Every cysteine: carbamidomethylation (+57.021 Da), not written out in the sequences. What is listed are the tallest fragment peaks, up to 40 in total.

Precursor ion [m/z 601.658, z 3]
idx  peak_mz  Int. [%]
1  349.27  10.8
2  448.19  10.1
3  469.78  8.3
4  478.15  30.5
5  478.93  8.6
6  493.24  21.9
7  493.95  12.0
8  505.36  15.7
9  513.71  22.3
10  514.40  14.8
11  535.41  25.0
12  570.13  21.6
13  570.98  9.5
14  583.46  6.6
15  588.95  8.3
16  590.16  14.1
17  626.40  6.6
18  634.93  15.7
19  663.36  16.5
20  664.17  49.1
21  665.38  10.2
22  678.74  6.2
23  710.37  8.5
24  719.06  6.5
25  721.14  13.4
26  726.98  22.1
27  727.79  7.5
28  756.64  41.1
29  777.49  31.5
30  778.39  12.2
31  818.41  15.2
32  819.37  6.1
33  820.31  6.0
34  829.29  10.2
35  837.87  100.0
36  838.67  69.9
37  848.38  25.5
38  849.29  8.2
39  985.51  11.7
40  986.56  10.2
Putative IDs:
#1 KYADNLLHALESVSSR, 0.99
Modifications: none
Matched intensity: 64%
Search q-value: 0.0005
Precursor neutral mass: 1801.952 Da
Residues whose order the peaks leave open: N5-L7, S14-R16
Labelled peaks: y(3) 349.27; y(4) 448.19; b(4) or b(8) 2+ 478.15; y(9) 2+ 493.24; b(9) 2+ 513.71; y(5) 535.41; b(11) 2+ 634.93; y(12) 2+ 663.36; y(6) 664.17; b(12) 2+ 678.74; b(13)-H2O 2+ 719.06; y(13) 2+ 721.14; y(14) 2+ 756.64; y(7) 777.49; y(7) 13C 778.39; b(7) 818.41; b(7) 13C 819.37; y(15) 2+ 837.87; y(8) 848.38; y(8) 13C 849.29; y(9) 985.51

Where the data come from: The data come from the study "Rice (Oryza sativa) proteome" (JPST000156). The sample is from Oryza sativa. Sample details: material: undifferentiated cultured cells; extract: tryptic digest; fraction: IEF fraction 5. enzyme=trypsin. Spectra from LTQ Orbitrap. Fragments were measured at unit resolution, so match them within 0.5 m/z.